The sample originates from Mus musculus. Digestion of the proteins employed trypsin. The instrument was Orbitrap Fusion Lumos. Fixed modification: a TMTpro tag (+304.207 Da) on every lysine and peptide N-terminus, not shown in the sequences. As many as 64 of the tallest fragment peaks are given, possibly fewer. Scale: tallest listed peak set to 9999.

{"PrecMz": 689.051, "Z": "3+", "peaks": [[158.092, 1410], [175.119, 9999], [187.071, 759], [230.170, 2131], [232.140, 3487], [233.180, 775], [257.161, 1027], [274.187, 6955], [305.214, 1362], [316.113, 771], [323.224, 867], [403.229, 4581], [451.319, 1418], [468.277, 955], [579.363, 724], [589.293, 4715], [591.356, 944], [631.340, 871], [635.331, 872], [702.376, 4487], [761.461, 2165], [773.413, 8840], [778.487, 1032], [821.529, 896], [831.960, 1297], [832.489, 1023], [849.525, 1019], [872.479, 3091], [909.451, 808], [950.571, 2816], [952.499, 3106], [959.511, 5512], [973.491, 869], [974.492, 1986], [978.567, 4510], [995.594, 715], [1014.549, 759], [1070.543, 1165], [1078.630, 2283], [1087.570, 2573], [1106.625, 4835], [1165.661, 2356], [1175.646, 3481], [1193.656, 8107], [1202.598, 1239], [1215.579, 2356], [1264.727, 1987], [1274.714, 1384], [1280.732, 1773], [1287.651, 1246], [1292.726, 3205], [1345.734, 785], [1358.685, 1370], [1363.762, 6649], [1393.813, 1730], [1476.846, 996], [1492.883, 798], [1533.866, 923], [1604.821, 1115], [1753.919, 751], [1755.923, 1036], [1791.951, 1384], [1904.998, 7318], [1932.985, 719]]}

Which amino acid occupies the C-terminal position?
Arginine (R).

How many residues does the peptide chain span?
16 residues in total.

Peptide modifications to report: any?
No.

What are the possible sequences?
RFVAAEQSVALGEEVR
Match probability: 99%

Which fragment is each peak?
175.119 (y(1)) | 274.187 (y(2)) | 403.229 (y(3)) | 589.293 (y(5)) | 702.376 (y(6)) | 773.413 (y(7)) | 872.479 (y(8)) | 959.511 (y(9)) | 1087.570 (y(10)) | 1287.651 (y(12)) | 1358.685 (y(13)) | 1604.821 (y(15)) | 778.487 (b(4)) | 849.525 (b(5)) | 978.567 (b(6)) | 1106.625 (b(7)) | 1193.656 (b(8)) | 1292.726 (b(9)) | 1363.762 (b(10)) | 1476.846 (b(11)) | 1533.866 (b(12)) | 831.960 (b(13)^2) | 1791.951 (b(14)) | 158.092 (y(1)-NH3) | 257.161 (y(2)-NH3) | 1070.543 (y(10)-NH3) | 591.356 (b(2)-NH3) | 761.461 (b(4)-NH3) | 1175.646 (b(8)-H2O) | 1274.714 (b(9)-H2O) | 821.529 (a(5)) | 950.571 (a(6)) | 1078.630 (a(7)) | 1165.661 (a(8)) | 1264.727 (a(9)) | 187.071 (internal-GE) | 316.113 (internal-GEE) | 305.214 (intact tag)